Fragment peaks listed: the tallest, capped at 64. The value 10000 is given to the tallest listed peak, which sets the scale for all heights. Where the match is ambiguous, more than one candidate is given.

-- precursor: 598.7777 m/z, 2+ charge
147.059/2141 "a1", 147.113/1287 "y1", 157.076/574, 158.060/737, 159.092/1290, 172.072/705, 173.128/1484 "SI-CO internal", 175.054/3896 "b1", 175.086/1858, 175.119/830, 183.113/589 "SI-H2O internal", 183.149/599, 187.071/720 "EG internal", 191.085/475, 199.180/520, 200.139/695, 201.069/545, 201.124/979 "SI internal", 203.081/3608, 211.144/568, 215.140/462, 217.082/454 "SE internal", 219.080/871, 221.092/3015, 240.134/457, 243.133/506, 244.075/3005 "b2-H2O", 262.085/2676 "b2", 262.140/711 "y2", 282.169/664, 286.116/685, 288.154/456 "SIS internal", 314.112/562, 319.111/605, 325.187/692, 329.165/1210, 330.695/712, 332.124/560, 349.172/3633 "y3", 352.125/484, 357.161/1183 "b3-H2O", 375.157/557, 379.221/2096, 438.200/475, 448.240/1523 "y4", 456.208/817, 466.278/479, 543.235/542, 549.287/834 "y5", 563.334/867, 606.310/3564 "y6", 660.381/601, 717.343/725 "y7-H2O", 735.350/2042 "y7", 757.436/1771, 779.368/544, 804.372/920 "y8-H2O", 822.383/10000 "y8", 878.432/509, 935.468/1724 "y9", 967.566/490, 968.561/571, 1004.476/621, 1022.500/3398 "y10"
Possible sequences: {"[Carbamyl]-MSISEGTVSDK": "90%"}
Chemical formula: C47H81N13O21S
Calculated mass: 1195.5391 Da
Intensity explained: 58%
Bonds covered: 10 of 10
Observed mass: 1195.541 Da
Residues whose order the peaks leave open: none

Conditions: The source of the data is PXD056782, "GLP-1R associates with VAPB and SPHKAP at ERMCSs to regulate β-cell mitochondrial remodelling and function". Species: Rattus norvegicus. Sample details: material: beta cell line (insulinoma cells); extract: anti-FLAG co-immunoprecipitate, on-bead tryptic digest. Digestion of the proteins employed trypsin. The instrument was Q Exactive, and the fragmentation method was HCD.